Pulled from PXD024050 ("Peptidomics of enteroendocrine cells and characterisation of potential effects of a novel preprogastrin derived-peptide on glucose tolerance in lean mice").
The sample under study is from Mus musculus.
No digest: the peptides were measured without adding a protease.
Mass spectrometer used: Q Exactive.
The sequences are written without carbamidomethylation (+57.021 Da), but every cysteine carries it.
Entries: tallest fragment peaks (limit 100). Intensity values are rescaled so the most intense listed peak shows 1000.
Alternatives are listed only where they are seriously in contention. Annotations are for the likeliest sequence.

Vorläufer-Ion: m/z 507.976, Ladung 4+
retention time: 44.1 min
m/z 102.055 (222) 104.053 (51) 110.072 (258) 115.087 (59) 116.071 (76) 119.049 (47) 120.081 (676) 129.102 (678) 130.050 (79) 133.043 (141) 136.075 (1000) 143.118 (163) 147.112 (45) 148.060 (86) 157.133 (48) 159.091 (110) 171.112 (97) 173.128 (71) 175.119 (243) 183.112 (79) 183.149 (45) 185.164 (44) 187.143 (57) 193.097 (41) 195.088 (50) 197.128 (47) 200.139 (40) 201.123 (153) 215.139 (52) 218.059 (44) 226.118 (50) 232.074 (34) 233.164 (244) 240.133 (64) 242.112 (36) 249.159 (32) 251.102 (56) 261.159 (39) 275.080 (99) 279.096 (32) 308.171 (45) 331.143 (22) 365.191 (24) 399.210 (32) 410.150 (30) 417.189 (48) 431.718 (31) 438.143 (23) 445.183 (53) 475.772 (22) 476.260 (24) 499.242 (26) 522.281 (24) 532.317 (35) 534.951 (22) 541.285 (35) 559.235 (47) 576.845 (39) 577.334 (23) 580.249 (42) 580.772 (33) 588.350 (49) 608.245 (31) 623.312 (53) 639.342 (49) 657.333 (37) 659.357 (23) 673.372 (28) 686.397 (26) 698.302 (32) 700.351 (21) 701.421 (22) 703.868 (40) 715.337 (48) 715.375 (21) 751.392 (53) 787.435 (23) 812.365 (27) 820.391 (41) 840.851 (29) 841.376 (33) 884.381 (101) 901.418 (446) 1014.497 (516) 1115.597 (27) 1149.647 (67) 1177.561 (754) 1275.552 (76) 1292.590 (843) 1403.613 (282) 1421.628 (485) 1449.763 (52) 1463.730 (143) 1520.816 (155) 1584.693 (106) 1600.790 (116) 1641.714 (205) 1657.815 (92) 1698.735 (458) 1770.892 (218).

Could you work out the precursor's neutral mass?
2027.875 Da, i.e. (m/z − 1.00728) × 4.

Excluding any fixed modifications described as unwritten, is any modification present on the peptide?
The answer is no.

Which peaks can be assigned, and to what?
  175.119 y1 +R
  399.210 y3 +SH
  559.235 y4 +C
  715.337 y5 +R
  901.418 y6 +W
  1014.497 y7 +L
  1177.561 y8 +Y
  1292.590 y9 +D
  1421.628 y10 +E
  1584.693 y11 +Y
  1641.714 y12 +G
  1698.735 y13 +G
  171.112 b2 +VA
  331.143 b3 +C
  445.183 b5 +GG
  608.245 b6 +Y
  884.381 y6-17
  499.242 y7-17^2
  580.772 y8-17^2
  1275.552 y9-17
  1403.613 y10-18
  143.118 a2
  417.189 a5
  580.249 a6
  218.059 internal CG
  232.074 internal AC
  251.102 internal DY-28
  275.080 internal CGG
  279.096 internal DY
  438.143 internal CGGY
  102.055 Imm-E
  110.072 Imm-H
  133.043 Imm-C(cam)
  136.075 Imm-Y
  159.091 Imm-W

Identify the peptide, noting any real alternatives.
VACGGYEDYLWRCSHR [99%]

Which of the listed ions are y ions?
y1, y3, y4, y5, y6, y7, y8, y9, y10, y11, y12 and y13.

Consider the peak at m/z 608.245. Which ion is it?
m/z 608.245 is assigned as b6, that is, the first 6 residues (VACGGY), charge 1+.